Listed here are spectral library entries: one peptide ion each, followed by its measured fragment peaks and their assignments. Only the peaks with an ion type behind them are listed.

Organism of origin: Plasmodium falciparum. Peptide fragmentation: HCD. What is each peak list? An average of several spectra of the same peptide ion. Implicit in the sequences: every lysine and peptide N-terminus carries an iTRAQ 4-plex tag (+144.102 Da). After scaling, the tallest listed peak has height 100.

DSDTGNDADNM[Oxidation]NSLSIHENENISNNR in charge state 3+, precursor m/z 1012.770
110.072/100 [imm H] 462.198/93 [b3] 1226.559/90 [y10] 229.094/68 [internal NN]
960.452/66 [y8] 1089.492/62 [y9] 849.338/59 [b7] 1035.403/51 [b9]
613.781/49 [y10++] 184.073/48 [internal NS-H2O] 230.078/48 [internal ND] 175.120/43 [y1]
145.109/39 [whole tag] 717.365/37 [y6] 490.237/36 [y4] 260.137/34 [b1]
734.312/31 [b6] 289.163/29 [y2] 216.099/27 [internal EN-CO] 244.094/26 [internal EN]
1426.675/26 [y12] 1339.636/24 [y11] 846.413/23 [y7] 202.083/23 [internal NS]
Est. probability: 99%

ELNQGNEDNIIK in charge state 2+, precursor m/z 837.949
291.216/100 [y1] 404.300/56 [y2] 274.152/50 [b1] 829.441/38 [parent-NH3++]
501.280/33 [b3] 145.108/33 [whole tag] 631.428/32 [y4] 629.341/28 [b4]
246.157/25 [a1] 1046.566/22 [y8] 387.237/21 [b2] 1158.511/18 [b9]
1044.471/14 [b8] 517.385/12 [y3] 828.944/11 [parent-H2O++] 686.362/10 [b5]
Est. probability: 99%

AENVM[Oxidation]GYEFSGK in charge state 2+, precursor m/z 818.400
291.215/100 [y1] 145.108/60 [whole tag] 136.076/45 [imm Y] 459.233/36 [b3]
348.236/23 [y2] 435.269/21 [y3] 216.145/21 [b1] 558.300/20 [b4]
1014.498/19 [y8-CH4SO] 274.188/19 [y1-NH3] 582.335/18 [y4] 188.151/17 [a1]
530.306/15 [a4] 931.463/15 [y7] 244.092/13 [internal EN] 345.188/11 [b2]
226.082/9 [internal EN-H2O]
Est. probability: 99%

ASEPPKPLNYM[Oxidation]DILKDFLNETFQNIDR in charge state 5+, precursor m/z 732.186
449.767/100 [b6++] 432.223/90 [b3] 792.403/83 [y6] 645.332/73 [y5]
517.273/70 [y4] 611.857/61 [b9++] 175.119/59 [y1] 893.450/39 [y7]
628.305/35 [y5-NH3] 824.420/34 [b12++] 136.076/28 [imm Y] 754.416/28 [b16+++]
693.389/27 [b10++] 467.311/24 [internal PPK] 290.146/22 [y2] 554.836/20 [b8++]
403.230/20 [y3] 803.437/18 [b17+++] 229.119/17 [internal DI] 404.229/15 [a3]
949.002/15 [y14++] 879.146/14 [b19+++] 221.129/14 [internal TF-CO] 249.124/13 [internal TF]
750.314/12 [internal PLNYM[Oxidation]D] 627.320/11 [y5-H2O] 325.187/11 [internal PLN] 500.246/11 [y4-NH3]
276.134/10 [internal FQ] 529.276/10 [b4] 501.316/10 [internal LKD]
Est. probability: 99%

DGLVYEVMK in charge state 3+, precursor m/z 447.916
136.076/100 [imm Y] 430.244/88 [b3] 291.216/81 [y1] 422.258/69 [y2]
402.249/56 [a3] 529.313/51 [b4] 521.327/19 [y3] 317.159/17 [b2]
501.318/14 [a4] 145.109/9 [whole tag] 260.137/8 [b1] 692.378/8 [b5]
293.115/7 [internal YE] 265.120/6 [internal YE-CO] 632.359/6 [y4-H2O] 650.370/5 [y4]
821.420/4 [b6] 664.383/4 [a5] 203.122/4 [y2-NH3++]
Est. probability: 99%

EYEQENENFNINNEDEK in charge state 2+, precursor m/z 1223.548
291.214/100 [y1] 420.257/63 [y2] 145.108/42 [whole tag] 566.259/41 [b3]
274.152/35 [b1] 402.246/32 [y2-H2O] 694.317/27 [b4] 892.411/26 [y6]
437.215/22 [b2] 246.156/20 [a1] 823.357/18 [b5] 244.092/16 [internal EN]
535.284/16 [y3] 937.401/13 [b6] 778.369/12 [y5] 538.262/12 [a3]
136.076/11 [imm Y] 646.322/11 [y4-H2O] 229.093/10 [internal NN] 226.082/9 [internal EN-H2O]
1066.440/7 [b7] 664.328/7 [y4] 1005.493/6 [y7] 1180.488/6 [b8]
358.136/6 [internal NEN] 1102.512/6 [y8-NH3] 228.134/5 [internal NI]
Est. probability: 99%